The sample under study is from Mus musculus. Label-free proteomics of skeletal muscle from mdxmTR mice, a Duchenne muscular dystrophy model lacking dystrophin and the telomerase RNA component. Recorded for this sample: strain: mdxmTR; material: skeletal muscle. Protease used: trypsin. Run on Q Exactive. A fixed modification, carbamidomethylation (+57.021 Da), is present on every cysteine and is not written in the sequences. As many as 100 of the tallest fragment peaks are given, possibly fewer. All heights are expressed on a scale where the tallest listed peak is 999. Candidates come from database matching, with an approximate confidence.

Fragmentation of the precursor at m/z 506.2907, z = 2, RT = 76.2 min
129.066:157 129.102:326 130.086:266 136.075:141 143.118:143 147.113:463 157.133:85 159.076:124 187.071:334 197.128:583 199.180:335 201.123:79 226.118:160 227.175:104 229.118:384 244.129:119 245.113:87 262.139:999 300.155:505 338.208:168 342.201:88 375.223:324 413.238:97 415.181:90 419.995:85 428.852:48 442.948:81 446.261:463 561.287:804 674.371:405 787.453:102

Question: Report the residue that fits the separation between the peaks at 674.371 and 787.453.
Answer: Observed difference: 113.082. Matching residue: leucine or isoleucine (L/I). Residue mass: 113.084.

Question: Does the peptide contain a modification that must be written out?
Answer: Yes, list cyclisation to pyroglutamate on the N-terminus.

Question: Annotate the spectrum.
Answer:
129.102 y1-H2O
130.086 y1-NH3
147.113 y1
159.076 int AD-CO
187.071 int AD
197.128 a2
199.180 int LL-CO
201.123 int DL-CO
227.175 int LL
229.118 int DL
244.129 y2-H2O
245.113 y2-NH3
262.139 y2
300.155 int LAD
338.208 b3
342.201 int DLI
375.223 y3
413.238 int LLAD
674.371 y6
787.453 y7

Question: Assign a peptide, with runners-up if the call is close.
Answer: [-17.0265]-QLLADLIDK
Reliability: high
Not ruled out: none

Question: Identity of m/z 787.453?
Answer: The identity of the m/z 787.453 peak is y7: the last 7 residues (LADLIDK), charge 1+.

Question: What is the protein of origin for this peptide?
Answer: Plexin-A4 (Plxna4, Q80UG2), residues 1406 to 1414.

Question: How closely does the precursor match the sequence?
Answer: Theoretical m/z 506.2897; mass error +2.0 ppm.